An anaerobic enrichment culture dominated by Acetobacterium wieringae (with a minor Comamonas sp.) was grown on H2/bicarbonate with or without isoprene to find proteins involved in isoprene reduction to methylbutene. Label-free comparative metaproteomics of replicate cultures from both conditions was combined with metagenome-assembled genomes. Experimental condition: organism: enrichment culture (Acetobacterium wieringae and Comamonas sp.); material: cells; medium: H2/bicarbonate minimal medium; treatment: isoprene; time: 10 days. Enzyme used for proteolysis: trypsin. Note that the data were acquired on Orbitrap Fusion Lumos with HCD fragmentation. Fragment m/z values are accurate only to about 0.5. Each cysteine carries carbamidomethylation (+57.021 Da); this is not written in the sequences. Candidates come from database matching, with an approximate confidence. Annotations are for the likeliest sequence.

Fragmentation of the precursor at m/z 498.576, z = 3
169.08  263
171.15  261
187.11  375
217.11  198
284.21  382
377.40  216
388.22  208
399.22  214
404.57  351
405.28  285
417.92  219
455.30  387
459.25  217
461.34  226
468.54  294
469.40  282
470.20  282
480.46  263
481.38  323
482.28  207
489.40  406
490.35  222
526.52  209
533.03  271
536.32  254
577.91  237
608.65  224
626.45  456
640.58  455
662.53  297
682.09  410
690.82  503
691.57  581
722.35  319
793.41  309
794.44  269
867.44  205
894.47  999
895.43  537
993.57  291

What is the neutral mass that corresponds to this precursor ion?
First m/z − 1.00728, then × 3: 1492.706 Da.

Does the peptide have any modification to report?
No.

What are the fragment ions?
b2 = 171.15 | y2 = 284.21 | y3 = 399.22 | y9++ = 533.03 | y4 = 536.32 | y12++ = 662.53 | y13++ = 690.82 | y5 = 722.35 | y6 = 793.41 | y7 = 894.47 | y7 isotope = 895.43 | y8 = 993.57

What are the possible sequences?
1. IGSGDAVTAWHDHK | 99%

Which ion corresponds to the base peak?
At m/z 894.47: y7, corresponding to the last 7 residues (TAWHDHK), charge 1+.

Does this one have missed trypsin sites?
The peptide contains none.